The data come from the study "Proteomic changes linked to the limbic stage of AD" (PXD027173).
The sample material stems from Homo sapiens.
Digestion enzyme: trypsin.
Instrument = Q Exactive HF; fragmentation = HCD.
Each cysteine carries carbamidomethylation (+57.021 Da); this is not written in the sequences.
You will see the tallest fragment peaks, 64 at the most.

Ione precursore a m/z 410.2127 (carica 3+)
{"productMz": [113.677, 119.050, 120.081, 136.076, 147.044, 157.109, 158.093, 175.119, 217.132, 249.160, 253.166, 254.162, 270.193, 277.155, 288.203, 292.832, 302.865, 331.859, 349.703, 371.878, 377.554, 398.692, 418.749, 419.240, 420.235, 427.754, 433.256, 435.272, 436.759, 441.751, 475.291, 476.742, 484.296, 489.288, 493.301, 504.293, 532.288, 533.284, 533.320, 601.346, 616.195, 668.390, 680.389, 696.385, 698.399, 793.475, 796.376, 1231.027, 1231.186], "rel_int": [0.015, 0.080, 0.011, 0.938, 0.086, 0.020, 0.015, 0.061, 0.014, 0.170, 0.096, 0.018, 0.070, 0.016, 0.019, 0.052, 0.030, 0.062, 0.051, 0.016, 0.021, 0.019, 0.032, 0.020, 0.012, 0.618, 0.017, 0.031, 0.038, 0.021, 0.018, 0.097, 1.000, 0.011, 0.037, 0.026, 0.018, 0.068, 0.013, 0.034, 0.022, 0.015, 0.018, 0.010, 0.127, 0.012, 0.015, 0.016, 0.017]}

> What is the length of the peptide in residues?
It contains 9 residues.

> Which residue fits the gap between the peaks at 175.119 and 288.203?
They sit 113.084 apart, and that matches leucine or isoleucine (L/I) (residue mass 113.084).

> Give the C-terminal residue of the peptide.
R = arginine.

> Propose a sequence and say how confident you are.
YLRPPS[+79.9663]FLR, probability 0.99

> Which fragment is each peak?
120.081 F immonium
136.076 Y immonium
157.109 y1-H2O
158.093 y1-NH3
175.119 y1
217.132 b3^2
249.160 a2
254.162 internal-RP
270.193 y2-H2O
277.155 b2
288.203 y2
349.703 y6-H3PO4^2
377.554 prec-H3PO4^3
398.692 y6^2
427.754 y7-H3PO4^2
433.256 b3
435.272 y3
476.742 y7^2
484.296 y8-H3PO4^2
504.293 y4-H3PO4
533.284 y8^2
601.346 y5-H3PO4
696.385 b6-H3PO4
698.399 y6-H3PO4
796.376 y6

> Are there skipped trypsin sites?
Count: 0.

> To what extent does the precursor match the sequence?
The calculated m/z is 410.2128, so the error is -0.2 ppm.

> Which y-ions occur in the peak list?
y1, y2, y3, y6, y7 and y8.